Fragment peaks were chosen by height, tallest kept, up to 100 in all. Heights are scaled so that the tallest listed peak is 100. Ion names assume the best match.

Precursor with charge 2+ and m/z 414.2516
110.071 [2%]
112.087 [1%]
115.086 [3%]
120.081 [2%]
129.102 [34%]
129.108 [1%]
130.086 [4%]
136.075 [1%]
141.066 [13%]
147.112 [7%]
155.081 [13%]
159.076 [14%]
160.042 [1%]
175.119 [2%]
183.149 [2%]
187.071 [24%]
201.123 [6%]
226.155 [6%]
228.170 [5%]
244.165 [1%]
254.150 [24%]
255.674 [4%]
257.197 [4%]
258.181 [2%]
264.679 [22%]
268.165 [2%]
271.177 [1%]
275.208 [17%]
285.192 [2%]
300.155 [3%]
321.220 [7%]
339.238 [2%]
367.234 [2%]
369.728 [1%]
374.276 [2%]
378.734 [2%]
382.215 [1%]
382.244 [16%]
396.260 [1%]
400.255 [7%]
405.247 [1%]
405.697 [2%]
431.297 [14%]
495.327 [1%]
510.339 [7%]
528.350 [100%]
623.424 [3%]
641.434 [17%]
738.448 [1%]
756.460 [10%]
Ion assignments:
y5 528.35
y1-H2O 129.10
b2 187.07
internal PGV 254.15
y5²⁺ 264.68
y2 275.21
y6 641.43
internal PGVK 382.24
a2 159.08
y4 431.30
internal PG 155.08
y7 756.46
y6²⁺ 321.22
y1 147.11
internal VK 228.17
y1-NH3 130.09
y2-H2O 257.20
b3 300.16
y3 374.28
internal GVK 285.19
y7²⁺ 378.73
internal LPG 268.17
y2-NH3 258.18
internal LPGV 367.23
parent-H2O²⁺ 405.25
y7-H2O 738.45
y7-H2O²⁺ 369.73
Hits: {"ADLPGVKK": "99%"}
Theoretical neutral mass: 826.4913 Da
Bonds covered: 7 of 7
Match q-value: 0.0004
Neutral mass: 826.489 Da
Residues the ladder does not order: none

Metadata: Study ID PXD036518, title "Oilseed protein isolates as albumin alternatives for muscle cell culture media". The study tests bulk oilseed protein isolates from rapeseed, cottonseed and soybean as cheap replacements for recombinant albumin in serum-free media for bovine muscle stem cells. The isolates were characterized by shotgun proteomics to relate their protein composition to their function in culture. Recorded for this sample: organism: Glycine max; material: soybean protein isolate; extract: alkaline extraction, acid precipitation, soluble at pH 7.2, ultrafiltration 3 kDa. Proteins were cut into peptides with trypsin. The spectra come from Orbitrap Exploris 480, and fragmentation was by HCD.